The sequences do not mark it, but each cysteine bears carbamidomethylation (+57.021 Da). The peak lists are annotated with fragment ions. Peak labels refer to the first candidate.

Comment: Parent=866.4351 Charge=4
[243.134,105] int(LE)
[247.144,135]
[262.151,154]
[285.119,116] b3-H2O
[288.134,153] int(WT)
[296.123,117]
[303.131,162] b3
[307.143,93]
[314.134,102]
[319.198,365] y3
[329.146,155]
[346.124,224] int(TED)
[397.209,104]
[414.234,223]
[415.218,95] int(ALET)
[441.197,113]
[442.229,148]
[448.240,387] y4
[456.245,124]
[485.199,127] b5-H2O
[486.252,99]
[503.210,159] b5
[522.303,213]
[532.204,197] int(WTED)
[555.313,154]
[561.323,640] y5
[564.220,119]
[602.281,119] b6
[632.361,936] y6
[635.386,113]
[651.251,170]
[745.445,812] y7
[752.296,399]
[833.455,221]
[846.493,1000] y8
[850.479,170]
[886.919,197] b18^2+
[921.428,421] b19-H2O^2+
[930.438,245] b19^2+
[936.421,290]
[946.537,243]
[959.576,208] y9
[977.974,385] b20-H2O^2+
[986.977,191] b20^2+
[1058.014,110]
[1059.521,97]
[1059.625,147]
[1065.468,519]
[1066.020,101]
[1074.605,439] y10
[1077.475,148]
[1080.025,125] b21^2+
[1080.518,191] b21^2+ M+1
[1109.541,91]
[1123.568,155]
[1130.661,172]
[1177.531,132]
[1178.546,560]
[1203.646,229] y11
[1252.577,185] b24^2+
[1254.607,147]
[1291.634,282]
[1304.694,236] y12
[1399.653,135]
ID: SNTEAVTLGNHSPHGQAASIWTEDLTLALETAK [confident]
Calculated mass: 3461.7063 Da; Intensity explained: 57%; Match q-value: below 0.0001; Taxon: Dicentrarchus labrax

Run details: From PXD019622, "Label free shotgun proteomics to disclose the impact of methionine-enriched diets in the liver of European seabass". The biological source of the sample is Dicentrarchus labrax. The sample: material: liver; time: 85 days of feeding. Protease for the digest: trypsin. Measurements were performed with Q Exactive as the instrument.